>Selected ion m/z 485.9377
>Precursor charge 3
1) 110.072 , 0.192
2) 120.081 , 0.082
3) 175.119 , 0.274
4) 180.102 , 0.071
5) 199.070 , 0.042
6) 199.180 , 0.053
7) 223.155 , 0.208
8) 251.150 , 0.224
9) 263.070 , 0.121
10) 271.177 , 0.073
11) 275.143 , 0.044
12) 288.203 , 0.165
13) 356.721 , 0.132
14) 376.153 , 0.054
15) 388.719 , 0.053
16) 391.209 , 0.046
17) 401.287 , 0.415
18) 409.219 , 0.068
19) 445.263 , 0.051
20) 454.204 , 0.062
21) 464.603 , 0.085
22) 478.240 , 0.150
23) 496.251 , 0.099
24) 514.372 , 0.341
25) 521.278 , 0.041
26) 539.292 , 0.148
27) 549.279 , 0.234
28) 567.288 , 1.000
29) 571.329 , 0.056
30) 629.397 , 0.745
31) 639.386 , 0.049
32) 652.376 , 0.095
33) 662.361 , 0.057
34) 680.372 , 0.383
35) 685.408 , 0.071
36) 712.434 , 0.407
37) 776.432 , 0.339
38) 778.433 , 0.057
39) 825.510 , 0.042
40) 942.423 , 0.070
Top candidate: HIGTSAIM(+15.99)DLLLR 50%; alternatively HIGTSALM(+15.99)DLLLR 50%
Neutral mass: 1454.791 Da
Fragment assignments, taking the likeliest candidate: 110.072 imm(H); 175.119 y1+; 223.155 a2+; 251.150 b2+; 263.070 internal-M(+15.99)D; 271.177 y2-NH3+; 275.143 b6-H2O++; 288.203 y2+; 356.721 y6-CH4SO++; 376.153 internal-IM(+15.99)D; 388.719 y6++; 391.209 b4-H2O+; 401.287 y3+; 409.219 b4+; 445.263 y7++; 464.603 precursor-CH4SO+++; 478.240 b5-H2O+; 496.251 b5+; 514.372 y4+; 539.292 a6+; 549.279 b6-H2O+; 567.288 b6+; 629.397 y5+; 652.376 a7+; 662.361 b7-H2O+; 680.372 b7+; 712.434 y6-CH4SO+; 776.432 y6+; 825.510 y7-CH4SO+

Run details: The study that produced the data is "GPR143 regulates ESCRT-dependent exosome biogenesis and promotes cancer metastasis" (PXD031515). The sample was sourced from Homo sapiens. MS used: Q Exactive.